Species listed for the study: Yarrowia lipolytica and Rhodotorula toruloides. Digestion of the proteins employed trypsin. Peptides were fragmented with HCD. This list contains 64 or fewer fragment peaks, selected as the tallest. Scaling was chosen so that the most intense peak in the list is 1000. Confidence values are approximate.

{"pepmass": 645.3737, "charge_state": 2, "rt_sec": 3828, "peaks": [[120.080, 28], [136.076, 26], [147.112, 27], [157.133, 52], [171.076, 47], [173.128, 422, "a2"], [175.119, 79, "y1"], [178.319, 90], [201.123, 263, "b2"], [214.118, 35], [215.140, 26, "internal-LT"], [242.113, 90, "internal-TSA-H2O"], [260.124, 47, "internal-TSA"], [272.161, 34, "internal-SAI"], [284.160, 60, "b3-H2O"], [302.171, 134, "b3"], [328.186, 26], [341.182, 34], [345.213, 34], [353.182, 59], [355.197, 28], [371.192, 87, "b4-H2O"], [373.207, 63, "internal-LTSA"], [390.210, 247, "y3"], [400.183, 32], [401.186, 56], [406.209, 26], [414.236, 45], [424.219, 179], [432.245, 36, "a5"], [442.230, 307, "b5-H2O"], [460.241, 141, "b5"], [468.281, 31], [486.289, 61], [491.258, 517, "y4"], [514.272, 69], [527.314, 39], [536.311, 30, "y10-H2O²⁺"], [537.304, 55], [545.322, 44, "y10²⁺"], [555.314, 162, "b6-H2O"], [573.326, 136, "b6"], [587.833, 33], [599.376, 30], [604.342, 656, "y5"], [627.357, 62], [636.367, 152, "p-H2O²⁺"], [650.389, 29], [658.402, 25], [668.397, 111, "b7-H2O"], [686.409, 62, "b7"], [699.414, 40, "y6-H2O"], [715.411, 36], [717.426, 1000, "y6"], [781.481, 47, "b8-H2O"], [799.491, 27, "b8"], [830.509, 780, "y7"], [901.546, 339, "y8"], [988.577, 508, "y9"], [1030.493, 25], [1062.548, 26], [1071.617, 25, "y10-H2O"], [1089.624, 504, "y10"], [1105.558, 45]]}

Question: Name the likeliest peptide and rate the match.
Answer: SLTSAILLTSQR (99%)